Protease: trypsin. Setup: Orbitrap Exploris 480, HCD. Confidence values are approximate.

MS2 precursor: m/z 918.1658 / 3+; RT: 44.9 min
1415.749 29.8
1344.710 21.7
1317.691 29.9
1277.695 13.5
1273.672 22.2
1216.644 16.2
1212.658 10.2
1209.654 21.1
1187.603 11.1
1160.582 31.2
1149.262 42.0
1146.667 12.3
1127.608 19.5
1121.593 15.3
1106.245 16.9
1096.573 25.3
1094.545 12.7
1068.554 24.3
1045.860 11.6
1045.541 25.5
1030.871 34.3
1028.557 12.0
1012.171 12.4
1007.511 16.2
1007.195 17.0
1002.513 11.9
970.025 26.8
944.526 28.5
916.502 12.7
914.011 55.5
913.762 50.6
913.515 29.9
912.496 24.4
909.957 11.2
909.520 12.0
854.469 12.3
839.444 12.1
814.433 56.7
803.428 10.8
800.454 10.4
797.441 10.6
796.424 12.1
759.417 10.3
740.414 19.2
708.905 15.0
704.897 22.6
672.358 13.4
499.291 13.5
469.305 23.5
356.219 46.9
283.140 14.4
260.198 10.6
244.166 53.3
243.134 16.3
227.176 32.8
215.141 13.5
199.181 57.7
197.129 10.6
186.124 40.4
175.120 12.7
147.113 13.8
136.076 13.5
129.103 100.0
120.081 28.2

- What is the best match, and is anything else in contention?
  KAEGIESVPANLKAALDELENNSVLK (almost certain)

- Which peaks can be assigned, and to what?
  m/z 129.103: y(1)-H2O
m/z 147.113: y(1)
m/z 215.141: y(4)-NH3++
m/z 260.198: y(2)
m/z 283.140: internal-PAN
m/z 499.291: b(5)
m/z 704.897: b(14)++
m/z 740.414: b(15)++
m/z 796.424: b(8)-H2O
m/z 803.428: y(7)
m/z 814.433: b(8)
m/z 854.469: b(17)++
m/z 912.496: p-NH3+++
m/z 916.502: y(8)
m/z 970.025: y(18)++
m/z 1045.541: y(9)
m/z 1096.573: b(11)
m/z 1127.608: y(21)++
m/z 1160.582: y(10)
m/z 1209.654: b(12)
m/z 1212.658: y(23)++
m/z 1273.672: y(11)
m/z 1344.710: y(12)
m/z 1415.749: y(13)

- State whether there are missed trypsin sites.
  2, on the C-terminal side of K1 and K13.

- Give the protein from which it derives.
  Glutamine synthetase (glnA, O59648, Methanococcus maripaludis), residues 384 to 409.

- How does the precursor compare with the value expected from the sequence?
  The calculated m/z is 918.1624, so the error is +3.7 ppm.

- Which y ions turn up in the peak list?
  y1, y2, y7, y8, y9, y10, y11, y12, y13, y18, y21 and y23.